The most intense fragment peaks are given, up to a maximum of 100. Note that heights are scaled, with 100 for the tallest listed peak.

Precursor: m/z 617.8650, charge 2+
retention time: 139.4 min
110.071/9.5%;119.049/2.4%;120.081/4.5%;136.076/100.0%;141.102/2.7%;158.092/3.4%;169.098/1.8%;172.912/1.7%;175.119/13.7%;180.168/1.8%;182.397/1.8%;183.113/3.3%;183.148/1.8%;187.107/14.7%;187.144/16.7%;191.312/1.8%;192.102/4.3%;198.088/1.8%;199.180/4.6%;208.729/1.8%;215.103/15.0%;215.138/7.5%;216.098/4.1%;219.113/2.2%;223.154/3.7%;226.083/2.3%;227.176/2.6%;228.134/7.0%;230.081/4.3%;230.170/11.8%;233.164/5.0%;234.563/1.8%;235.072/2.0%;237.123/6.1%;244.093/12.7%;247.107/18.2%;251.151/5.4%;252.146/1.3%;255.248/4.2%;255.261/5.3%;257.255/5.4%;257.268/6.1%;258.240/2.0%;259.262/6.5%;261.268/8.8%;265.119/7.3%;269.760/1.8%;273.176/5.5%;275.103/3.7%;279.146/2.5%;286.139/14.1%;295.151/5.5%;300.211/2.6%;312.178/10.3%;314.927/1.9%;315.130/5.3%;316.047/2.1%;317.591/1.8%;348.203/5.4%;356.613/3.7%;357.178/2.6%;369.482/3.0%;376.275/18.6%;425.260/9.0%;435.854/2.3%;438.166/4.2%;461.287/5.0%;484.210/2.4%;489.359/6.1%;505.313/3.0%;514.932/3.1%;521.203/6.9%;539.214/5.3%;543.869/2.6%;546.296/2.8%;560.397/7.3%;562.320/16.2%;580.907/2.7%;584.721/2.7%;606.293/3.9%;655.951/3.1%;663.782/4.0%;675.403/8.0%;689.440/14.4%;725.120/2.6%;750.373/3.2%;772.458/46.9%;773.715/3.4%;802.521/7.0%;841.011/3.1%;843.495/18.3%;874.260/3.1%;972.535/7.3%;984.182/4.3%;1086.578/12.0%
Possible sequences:
1) DVAFIEAIK[+229.1629] - very high, 99%
Modifications: a TMT 6/10/11-plex tag on K9
Precursor mass error: -1.4 ppm
Matched intensity: 17%
Cleavages seen: 7 of 8
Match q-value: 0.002
Protein's organism: Mytilus galloprovincialis
Measured neutral mass: 1233.715 Da
Order not fixed by the main ion series: D1-V2
Ion assignments:
imm F	120.08
a2	187.11
b2	215.10
cleaved tag	230.17
b3	286.14
y1	376.28
y2	489.36
b5	546.30
y3	560.40
y4	689.44
y5	802.52

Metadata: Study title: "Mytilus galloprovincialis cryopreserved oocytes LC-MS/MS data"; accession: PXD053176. Species of origin: Mytilus galloprovincialis. Conditions of this sample: material: oocytes; multiplexed conditions: seawater control, DMSO 1.5 M, ethylene glycol 1.5 M, each cryoprotectant with flash freezing or monitored slow freezing; fraction: 3. The protease used was trypsin. Tandem mass spectra were obtained on LTQ Orbitrap Elite.